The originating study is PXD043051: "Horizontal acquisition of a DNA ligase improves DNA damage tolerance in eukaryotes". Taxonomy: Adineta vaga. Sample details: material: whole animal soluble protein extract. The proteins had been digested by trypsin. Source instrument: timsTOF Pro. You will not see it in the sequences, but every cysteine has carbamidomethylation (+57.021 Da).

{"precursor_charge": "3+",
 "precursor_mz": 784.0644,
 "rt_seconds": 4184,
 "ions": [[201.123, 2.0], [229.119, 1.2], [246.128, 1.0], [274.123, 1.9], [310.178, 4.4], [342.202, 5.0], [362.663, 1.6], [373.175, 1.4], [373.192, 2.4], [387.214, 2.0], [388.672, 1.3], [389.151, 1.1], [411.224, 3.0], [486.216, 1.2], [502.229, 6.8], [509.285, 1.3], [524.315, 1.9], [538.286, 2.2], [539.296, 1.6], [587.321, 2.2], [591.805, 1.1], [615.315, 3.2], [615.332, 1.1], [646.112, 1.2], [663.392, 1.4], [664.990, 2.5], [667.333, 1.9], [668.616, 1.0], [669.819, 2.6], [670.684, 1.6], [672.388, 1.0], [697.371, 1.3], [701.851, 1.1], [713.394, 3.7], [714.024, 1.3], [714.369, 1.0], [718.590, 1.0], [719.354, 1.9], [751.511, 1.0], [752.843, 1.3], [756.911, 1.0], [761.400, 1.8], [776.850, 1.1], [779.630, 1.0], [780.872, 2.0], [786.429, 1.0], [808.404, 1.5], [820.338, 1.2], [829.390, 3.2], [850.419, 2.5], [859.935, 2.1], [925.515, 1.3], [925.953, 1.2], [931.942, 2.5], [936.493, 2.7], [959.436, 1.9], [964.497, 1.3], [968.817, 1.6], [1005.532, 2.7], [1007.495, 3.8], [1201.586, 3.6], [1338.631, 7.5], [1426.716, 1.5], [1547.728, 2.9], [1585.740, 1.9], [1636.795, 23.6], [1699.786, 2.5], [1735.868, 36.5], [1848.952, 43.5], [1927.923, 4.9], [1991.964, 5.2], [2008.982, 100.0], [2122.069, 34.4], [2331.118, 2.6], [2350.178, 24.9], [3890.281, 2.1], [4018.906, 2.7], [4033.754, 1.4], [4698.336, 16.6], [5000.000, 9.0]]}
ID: DLICIVAQVHKNEYEDLYK, probability 99%
PTMs: only the fixed ones
Error: +1.7 ppm
Intensity explained: 73%
Bond coverage: 13 of 18
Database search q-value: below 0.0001
Precursor neutral mass: 2349.171 Da
Residues the ladder does not order: D1-L2, A7-Q8, K11-N12, E13-Y14, Y18-K19
Assigned peaks: 310.178 -> y2 +YK; 538.286 -> y4 +DL; 667.333 -> y5 +E; 959.436 -> y7 +EY; 1201.586 -> y9 +KN; 1338.631 -> y10 +H; 669.819 -> y10^2+; 719.354 -> y11^2+ +V; 1636.795 -> y13 +AQ; 1735.868 -> y14 +V; 1848.952 -> y15 +I; 2008.982 -> y16 +C; 2122.069 -> y17 +I; 229.119 -> b2 +DL; 342.202 -> b3 +I; 502.229 -> b4 +C; 615.315 -> b5 +I; 1927.923 -> b16; 1991.964 -> y16-NH3; 201.123 -> a2; 587.321 -> a5; 2350.178 -> precursor; 246.128 -> internal-IC-CO; 274.123 -> internal-IC; 373.192 -> internal-CIV